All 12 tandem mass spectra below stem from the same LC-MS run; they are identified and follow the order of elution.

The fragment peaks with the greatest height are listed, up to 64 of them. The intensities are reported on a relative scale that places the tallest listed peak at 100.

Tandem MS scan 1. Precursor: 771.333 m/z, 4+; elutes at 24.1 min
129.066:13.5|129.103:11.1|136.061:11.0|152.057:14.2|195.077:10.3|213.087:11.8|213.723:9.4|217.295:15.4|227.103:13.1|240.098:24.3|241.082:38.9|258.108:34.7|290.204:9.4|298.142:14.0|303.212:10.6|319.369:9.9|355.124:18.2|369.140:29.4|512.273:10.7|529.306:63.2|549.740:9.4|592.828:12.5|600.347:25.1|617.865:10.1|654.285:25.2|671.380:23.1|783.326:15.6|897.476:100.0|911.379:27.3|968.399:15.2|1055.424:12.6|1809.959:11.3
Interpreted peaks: 303.212 = y_2; 529.306 = y_4; 600.347 = y_5; 671.380 = y_6; 897.476 = y_8; 241.082 = b_2; 369.140 = b_3; 654.285 = b_5; 783.326 = b_6; 911.379 = b_7; 968.399 = b_8; 1055.424 = b_9; 129.103 = y_1-H2O; 512.273 = y_4-NH3; 213.087 = a_2; 227.103 = internal PE; 240.098 = internal EQ-H2O; 258.108 = internal EQ
Top candidate: (pyro)-QEQEREQGSEQEEQDEQDPEAAPERK
How sure: 0.90
Competing matches: nothing close
Calculated mass: 3081.3031 Da
Measured neutral mass: 3081.303 Da
Order not shown by the fragments: Q1-E2, E4-R5, E10-D18, P19-E20, P23-E24, R25-K26

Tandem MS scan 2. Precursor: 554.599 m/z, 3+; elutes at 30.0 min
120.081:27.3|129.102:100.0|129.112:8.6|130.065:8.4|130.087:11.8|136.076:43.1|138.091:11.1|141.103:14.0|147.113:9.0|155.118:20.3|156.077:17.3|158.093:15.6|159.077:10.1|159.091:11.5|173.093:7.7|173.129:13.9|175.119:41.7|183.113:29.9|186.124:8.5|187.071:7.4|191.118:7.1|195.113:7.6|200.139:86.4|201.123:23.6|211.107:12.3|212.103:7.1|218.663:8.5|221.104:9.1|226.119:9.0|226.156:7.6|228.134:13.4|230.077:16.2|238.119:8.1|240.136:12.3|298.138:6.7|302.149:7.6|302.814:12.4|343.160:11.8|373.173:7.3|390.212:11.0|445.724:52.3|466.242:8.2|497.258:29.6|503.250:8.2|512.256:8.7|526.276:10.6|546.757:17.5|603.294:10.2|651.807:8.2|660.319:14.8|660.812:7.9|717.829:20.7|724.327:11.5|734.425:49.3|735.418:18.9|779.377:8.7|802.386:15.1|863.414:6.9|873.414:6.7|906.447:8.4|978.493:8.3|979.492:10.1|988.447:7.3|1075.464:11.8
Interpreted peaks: 175.119 = y_1; 390.212 = y_4; 445.724 = y_9++; 546.757 = y_11++; 603.294 = y_12++; 660.319 = y_13++; 717.829 = y_14++; 228.134 = b_2; 343.160 = b_3; 158.093 = y_1-NH3; 873.414 = y_9-NH3; 988.447 = y_10-NH3; 1075.464 = y_11-NH3; 651.807 = y_13-NH3++; 211.107 = b_2-NH3; 200.139 = a_2; 129.112 = imm. R
Top candidate: NLDNLSDAGSERASGR
How sure: 0.90
Competing matches: nothing close
Calculated mass: 1660.7765 Da
Measured neutral mass: 1660.775 Da
Order not shown by the fragments: N1-L2, S6-D7, A8-R12, A13-G15

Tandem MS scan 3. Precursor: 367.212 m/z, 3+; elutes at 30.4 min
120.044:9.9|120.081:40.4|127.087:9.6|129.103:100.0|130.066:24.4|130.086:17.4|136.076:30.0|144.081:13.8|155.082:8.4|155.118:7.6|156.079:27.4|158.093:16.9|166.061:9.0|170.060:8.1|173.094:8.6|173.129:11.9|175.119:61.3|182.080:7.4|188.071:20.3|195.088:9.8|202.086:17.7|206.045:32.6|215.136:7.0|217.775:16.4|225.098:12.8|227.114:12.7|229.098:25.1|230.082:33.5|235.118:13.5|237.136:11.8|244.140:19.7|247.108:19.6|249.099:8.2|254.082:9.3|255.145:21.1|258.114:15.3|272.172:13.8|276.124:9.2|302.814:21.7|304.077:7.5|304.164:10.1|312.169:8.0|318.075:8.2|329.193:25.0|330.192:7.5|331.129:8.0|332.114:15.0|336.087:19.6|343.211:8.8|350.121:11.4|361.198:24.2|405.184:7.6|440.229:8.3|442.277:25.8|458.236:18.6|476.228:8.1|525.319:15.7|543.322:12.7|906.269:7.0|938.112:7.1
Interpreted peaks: 175.119 = y_1; 272.172 = y_2; 329.193 = y_3; 458.236 = y_4; 244.140 = b_2; 343.211 = b_3; 442.277 = b_4; 543.322 = b_5; 158.093 = y_1-NH3; 255.145 = y_2-NH3; 312.169 = y_3-NH3; 440.229 = y_4-H2O; 227.114 = b_2-NH3; 525.319 = b_5-H2O
Top candidate: SRVVTVEGPR
How sure: 0.99
Competing matches: nothing close
Calculated mass: 1098.6146 Da
Measured neutral mass: 1098.614 Da
Order not shown by the fragments: S1-R2

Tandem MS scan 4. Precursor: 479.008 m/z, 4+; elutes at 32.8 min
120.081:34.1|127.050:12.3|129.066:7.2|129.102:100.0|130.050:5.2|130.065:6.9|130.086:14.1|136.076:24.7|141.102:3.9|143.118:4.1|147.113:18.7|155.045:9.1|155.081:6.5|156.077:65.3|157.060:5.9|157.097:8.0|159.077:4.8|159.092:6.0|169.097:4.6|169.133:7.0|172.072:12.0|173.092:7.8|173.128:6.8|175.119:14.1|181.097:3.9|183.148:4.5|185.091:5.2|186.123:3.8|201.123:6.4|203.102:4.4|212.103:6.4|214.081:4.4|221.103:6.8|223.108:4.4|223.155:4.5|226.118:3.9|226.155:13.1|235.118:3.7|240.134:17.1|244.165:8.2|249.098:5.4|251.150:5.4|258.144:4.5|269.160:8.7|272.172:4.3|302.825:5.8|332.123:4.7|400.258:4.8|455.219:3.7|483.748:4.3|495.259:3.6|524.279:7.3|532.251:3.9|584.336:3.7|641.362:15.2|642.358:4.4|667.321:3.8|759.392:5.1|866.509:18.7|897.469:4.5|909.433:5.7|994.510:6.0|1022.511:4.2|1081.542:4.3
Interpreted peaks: 147.113 = y_1; 400.258 = y_4; 584.336 = y_6; 641.362 = y_7; 866.509 = y_9; 129.066 = b_2; 129.102 = y_1-H2O; 130.086 = y_1-NH3; 524.279 = b_6-H2O; 120.081 = imm. F
Top candidate: AGVEKGEFTQPKGPSGPVK
How sure: 0.90
Competing matches: nothing close
Calculated mass: 1912.0054 Da
Measured neutral mass: 1912.003 Da
Order not shown by the fragments: A1-G2, V3-Q10, P11-K12, P14-S15, G16-V18

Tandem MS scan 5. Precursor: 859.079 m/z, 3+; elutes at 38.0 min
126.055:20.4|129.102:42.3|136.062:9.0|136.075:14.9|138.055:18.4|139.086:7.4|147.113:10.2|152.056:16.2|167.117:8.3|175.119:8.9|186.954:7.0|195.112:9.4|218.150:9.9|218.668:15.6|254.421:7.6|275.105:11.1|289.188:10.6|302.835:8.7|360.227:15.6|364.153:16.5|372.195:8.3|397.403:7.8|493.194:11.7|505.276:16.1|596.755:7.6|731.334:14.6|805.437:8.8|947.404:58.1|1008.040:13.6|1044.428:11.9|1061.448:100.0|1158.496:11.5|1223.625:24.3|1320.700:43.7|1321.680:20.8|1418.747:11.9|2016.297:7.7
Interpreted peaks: 147.113 = y_1; 218.150 = y_2; 289.188 = y_3; 360.227 = y_4; 805.437 = y_9; 1223.625 = y_13; 1320.700 = y_14; 372.195 = b_3; 731.334 = b_6; 947.404 = b_8; 1061.448 = b_9; 1158.496 = b_10; 129.102 = y_1-H2O; 1044.428 = b_9-NH3; 167.117 = internal PP-CO; 195.112 = internal PP; 136.075 = imm. Y
Top candidate: TNRTEETDNPPPPYSASASTVAAAK
How sure: 0.99
Competing matches: nothing close
Calculated mass: 2574.2198 Da
Measured neutral mass: 2574.215 Da
Order not shown by the fragments: T1-R3, T4-E6, T7-D8, P13-A16, S17-V21

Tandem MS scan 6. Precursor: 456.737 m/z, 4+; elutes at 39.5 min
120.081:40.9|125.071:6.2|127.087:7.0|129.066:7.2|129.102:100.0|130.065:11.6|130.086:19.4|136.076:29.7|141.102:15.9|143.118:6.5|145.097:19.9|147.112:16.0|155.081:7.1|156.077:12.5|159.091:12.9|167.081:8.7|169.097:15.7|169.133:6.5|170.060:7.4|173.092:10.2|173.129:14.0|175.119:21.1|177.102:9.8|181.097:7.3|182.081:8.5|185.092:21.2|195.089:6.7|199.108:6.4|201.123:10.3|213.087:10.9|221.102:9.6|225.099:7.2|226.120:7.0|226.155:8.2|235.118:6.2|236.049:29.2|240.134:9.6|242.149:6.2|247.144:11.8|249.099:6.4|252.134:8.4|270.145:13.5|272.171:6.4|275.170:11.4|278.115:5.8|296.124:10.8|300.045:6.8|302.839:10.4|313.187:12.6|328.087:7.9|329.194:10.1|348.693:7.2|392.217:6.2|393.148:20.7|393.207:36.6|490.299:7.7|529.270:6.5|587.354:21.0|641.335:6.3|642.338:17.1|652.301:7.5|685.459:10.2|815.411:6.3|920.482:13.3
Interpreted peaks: 147.112 = y_1; 275.170 = y_3; 490.299 = y_5; 587.354 = y_6; 920.482 = y_9; 529.270 = y_10++; 213.087 = b_2; 129.102 = y_1-H2O; 130.086 = y_1-NH3; 201.123 = y_2-NH3; 296.124 = b_3-H2O; 185.092 = a_2; 240.134 = internal APA; 252.134 = internal PTA-H2O; 270.145 = internal PTA; 313.187 = internal PSK; 120.081 = imm. F
Top candidate: DPTAPATLHGFEPSKGAK
How sure: 0.90
Competing matches: nothing close
Calculated mass: 1822.9214 Da
Measured neutral mass: 1822.919 Da
Order not shown by the fragments: D1-P2, T3-L8, G10-E12, S14-K15, G16-A17

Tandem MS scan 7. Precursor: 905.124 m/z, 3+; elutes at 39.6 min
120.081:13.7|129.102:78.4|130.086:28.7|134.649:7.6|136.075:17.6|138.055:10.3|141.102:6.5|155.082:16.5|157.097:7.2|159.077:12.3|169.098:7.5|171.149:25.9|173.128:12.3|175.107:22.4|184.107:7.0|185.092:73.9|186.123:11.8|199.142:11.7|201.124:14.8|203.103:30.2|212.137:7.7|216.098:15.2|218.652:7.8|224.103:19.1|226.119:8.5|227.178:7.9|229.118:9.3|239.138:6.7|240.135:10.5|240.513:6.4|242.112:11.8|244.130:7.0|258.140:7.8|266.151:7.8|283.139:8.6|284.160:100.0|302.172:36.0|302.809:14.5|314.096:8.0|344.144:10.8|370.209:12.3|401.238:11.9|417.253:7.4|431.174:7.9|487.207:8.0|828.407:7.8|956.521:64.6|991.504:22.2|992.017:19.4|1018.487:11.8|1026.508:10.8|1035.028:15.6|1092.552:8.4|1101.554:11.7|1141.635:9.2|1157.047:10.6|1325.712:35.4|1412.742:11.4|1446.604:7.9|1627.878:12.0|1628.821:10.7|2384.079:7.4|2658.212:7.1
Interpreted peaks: 417.253 = y_4; 956.521 = y_9; 1141.635 = y_11; 1325.712 = y_13; 1412.742 = y_14; 991.504 = y_20++; 1035.028 = y_21++; 1092.552 = y_22++; 1157.047 = y_23++; 203.103 = b_2; 302.172 = b_3; 401.238 = b_4; 129.102 = y_1-H2O; 130.086 = y_1-NH3; 186.123 = y_2-H2O; 244.130 = y_3-NH3; 1026.508 = y_21-NH3++; 185.092 = b_2-H2O; 284.160 = b_3-H2O; 175.107 = a_2; 155.082 = internal PG; 171.149 = internal VV-CO; 173.128 = internal TV-CO; 199.142 = internal VV; 201.124 = internal TV; 216.098 = internal TN; 224.103 = internal SPG-H2O; 229.118 = internal VE; 242.112 = internal SPG; 344.144 = internal VED; 370.209 = internal PSGK; 431.174 = internal VEDS
Top candidate: TTVVEDSPGSITNSPSGKPEEALRGGK
How sure: 0.90
Competing matches: nothing close
Calculated mass: 2712.3566 Da
Measured neutral mass: 2712.350 Da
Order not shown by the fragments: P8-N13, P15-S16, G17-K18, P19-L23, R24-K27

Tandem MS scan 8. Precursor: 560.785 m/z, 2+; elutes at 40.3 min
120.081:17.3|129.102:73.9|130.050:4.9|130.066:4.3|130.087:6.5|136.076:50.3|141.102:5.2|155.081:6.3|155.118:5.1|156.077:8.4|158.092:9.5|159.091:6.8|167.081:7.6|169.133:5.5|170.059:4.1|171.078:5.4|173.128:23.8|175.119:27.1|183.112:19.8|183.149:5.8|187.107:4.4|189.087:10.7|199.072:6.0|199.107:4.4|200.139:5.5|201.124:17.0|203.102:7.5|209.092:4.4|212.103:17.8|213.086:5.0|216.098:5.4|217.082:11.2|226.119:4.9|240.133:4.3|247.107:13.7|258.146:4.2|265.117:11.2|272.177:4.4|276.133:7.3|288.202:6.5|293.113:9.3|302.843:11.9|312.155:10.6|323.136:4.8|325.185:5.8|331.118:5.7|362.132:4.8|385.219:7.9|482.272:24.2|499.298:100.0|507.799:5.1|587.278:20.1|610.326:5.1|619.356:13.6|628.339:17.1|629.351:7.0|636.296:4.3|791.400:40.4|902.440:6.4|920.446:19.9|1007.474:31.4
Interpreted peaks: 175.119 = y_1; 288.202 = y_2; 499.298 = y_4; 628.339 = y_5; 791.400 = y_6; 920.446 = y_7; 1007.474 = y_8; 201.124 = b_2; 158.092 = y_1-NH3; 385.219 = y_3-NH3; 482.272 = y_4-NH3; 610.326 = y_5-H2O; 902.440 = y_7-H2O; 183.112 = b_2-H2O; 312.155 = b_3-H2O; 173.128 = a_2; 189.087 = internal SE-CO; 199.072 = internal SE-H2O; 212.103 = internal PN; 217.082 = internal SE; 265.117 = internal EY-CO; 293.113 = internal EY; 325.185 = internal PNL; 136.076 = imm. Y
Top candidate: LSEYEPNLR
How sure: 0.99
Competing matches: nothing close
Calculated mass: 1119.5560 Da
Measured neutral mass: 1119.555 Da
Order not shown by the fragments: P6-N7

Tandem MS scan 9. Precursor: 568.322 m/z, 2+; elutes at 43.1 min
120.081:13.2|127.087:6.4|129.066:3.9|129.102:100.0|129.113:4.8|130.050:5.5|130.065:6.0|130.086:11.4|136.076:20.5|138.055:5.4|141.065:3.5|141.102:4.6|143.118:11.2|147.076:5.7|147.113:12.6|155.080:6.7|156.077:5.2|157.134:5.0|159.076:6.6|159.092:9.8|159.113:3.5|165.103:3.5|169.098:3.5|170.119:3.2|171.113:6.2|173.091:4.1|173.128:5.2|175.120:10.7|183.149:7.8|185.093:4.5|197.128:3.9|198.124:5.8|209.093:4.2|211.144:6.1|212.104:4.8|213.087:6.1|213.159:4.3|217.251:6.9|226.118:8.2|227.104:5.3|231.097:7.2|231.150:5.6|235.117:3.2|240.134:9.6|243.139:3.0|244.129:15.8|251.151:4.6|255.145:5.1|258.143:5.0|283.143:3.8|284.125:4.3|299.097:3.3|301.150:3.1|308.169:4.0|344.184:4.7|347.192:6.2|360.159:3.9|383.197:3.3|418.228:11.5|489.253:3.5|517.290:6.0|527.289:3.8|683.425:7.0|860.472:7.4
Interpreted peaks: 147.113 = y_1; 347.192 = y_3; 418.228 = y_4; 517.290 = y_5; 860.472 = b_8; 129.102 = y_1-H2O; 130.086 = y_1-NH3; 258.143 = y_2-H2O; 120.081 = imm. F
Top candidate: KFTEIVAAEK
How sure: 0.90
Competing matches: nothing close
Calculated mass: 1134.6285 Da
Measured neutral mass: 1134.629 Da
Order not shown by the fragments: K1-I5

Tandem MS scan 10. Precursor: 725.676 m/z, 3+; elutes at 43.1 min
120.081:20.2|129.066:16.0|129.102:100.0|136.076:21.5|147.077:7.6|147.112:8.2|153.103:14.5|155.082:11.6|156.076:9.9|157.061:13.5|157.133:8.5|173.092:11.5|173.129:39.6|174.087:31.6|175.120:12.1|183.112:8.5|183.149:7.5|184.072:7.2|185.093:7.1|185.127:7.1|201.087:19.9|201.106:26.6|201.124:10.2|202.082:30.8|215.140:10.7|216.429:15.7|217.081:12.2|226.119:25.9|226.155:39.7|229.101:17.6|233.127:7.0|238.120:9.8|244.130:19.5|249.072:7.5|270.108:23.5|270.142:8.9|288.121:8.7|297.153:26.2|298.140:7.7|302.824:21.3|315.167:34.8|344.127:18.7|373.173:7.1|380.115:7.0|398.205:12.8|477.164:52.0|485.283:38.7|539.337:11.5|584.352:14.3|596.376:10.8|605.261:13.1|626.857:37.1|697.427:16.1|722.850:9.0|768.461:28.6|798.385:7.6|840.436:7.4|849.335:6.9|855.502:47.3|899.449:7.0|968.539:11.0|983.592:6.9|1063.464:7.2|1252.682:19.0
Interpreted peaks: 249.072 = y_2; 380.115 = y_3; 477.164 = y_4; 605.261 = y_5; 849.335 = y_7; 1063.464 = y_9; 722.850 = y_13++; 202.082 = b_2; 315.167 = b_3; 184.072 = b_2-H2O; 297.153 = b_3-H2O; 298.140 = b_3-NH3; 174.087 = a_2; 270.108 = internal AES-H2O; 288.121 = internal AES; 344.127 = internal PMD; 373.173 = internal EDK; 596.376 = internal PKGVTL
Top candidate: NSLAESEPKGVTLEDKPMDD
How sure: 0.90
Competing matches: nothing close
Calculated mass: 2174.0049 Da
Measured neutral mass: 2174.006 Da
Order not shown by the fragments: N1-S2, A4-E7, P8-V11, T12-L13, E14-D15

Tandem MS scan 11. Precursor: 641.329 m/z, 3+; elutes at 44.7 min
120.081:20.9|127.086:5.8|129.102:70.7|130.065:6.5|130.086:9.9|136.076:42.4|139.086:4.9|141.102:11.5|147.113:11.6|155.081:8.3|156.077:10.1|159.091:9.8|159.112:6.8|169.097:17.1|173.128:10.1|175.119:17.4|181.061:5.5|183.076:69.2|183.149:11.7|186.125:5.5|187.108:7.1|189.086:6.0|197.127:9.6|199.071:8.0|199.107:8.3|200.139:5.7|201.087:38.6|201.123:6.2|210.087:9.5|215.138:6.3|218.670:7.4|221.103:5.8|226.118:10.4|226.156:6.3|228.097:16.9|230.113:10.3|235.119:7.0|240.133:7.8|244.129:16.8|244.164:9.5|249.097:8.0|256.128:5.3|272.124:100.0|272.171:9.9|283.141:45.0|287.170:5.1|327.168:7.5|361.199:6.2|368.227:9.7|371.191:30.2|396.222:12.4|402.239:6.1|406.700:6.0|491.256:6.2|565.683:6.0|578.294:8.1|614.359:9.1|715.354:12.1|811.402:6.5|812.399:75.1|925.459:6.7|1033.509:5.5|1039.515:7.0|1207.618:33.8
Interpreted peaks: 175.119 = y_1; 491.256 = y_4; 578.294 = y_5; 812.399 = y_7; 406.700 = y_7++; 1039.515 = y_9; 201.087 = b_2; 272.124 = b_3; 371.191 = b_4; 715.354 = b_8; 1207.618 = b_13; 183.076 = b_2-H2O; 244.129 = a_3; 141.102 = internal PA-CO; 159.112 = internal SV-CO; 169.097 = internal PA; 187.108 = internal SV; 189.086 = internal ST; 197.127 = internal VP; 235.119 = internal PH; 283.141 = internal PAN; 396.222 = internal PANL
Top candidate: (ac)-SAAVASSVPANLPHSTNTR
How sure: 0.99
Competing matches: nothing close
Calculated mass: 1920.9654 Da
Measured neutral mass: 1920.965 Da
Order not shown by the fragments: S1-A2, A5-V8, P9-A10, N11-L12, T16-T18

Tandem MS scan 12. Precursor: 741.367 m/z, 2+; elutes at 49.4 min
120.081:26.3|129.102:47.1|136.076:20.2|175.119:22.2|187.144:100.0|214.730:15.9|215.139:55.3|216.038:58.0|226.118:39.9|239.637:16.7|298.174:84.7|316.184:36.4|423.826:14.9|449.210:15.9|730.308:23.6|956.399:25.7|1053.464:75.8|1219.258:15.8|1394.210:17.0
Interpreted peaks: 175.119 = y_1; 730.308 = y_6; 956.399 = y_8; 1053.464 = y_9; 215.139 = b_2; 316.184 = b_3; 298.174 = b_3-H2O; 187.144 = a_2; 136.076 = imm. Y
Top candidate: TLTIPPEYGYGDR
How sure: 0.99
Competing matches: nothing close
Calculated mass: 1480.7198 Da
Measured neutral mass: 1480.719 Da
Order not shown by the fragments: T1-L2, P6-E7, Y8-D12

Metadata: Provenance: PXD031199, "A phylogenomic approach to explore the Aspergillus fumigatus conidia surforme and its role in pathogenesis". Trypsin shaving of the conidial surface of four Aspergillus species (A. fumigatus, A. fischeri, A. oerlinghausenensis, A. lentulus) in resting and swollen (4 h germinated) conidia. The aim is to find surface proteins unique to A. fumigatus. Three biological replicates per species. Experimental condition: material: conidial surface peptides (trypsin shaving); medium: potato dextrose agar. Proteolysis: trypsin. Instrument used: Q Exactive HF.